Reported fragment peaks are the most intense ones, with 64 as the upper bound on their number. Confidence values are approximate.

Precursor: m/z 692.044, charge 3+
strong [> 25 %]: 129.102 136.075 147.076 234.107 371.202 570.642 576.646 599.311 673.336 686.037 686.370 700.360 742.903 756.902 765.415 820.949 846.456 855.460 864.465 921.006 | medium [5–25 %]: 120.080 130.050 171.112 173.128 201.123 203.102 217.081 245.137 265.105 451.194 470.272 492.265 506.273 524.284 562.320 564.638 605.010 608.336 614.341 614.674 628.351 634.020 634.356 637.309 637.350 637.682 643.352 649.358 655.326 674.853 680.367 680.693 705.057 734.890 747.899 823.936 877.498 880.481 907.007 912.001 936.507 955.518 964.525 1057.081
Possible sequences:
1. VVRDRDLEVDTTLKSLSQ: 99%
Chemical formula: C87H152N26O32; Share of listed intensity explained: 51%; Cleavages seen: 10 of 17; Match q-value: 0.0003
Peak annotations:
ion	m/z
y1	147.076
y2	234.107
y5	562.320
y8	877.498
b4	470.272
b6(2+)	371.202
b8(2+)	492.265
b10(2+)	599.311
b12(2+)	700.360
b13(2+)	756.902
b14(2+)	820.949
b15(2+)	864.465
b16(2+)	921.006
b17(2+)	964.525
y1-NH3	130.050
y2-NH3	217.081
b13-H2O(2+)	747.899
b15-H2O(2+)	855.460
b16-H2O(2+)	912.001
b17-H2O(2+)	955.518
precursor-H2O(3+)	686.037
precursor-NH3(3+)	686.370
internal SL-CO	173.128
internal SL	201.123
internal TT	203.102

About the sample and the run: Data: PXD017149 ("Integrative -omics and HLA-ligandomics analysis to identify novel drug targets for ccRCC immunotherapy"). The sample was sourced from Homo sapiens. The sample: material: tumor tissue; clinical group: clear cell renal cell carcinoma; extract: HLA class II peptides (Tü39 and L243 immunoprecipitation). The spectra come from peptides that were not subjected to protease digestion. The instrument in this experiment was LTQ Orbitrap; ions were fragmented by HCD.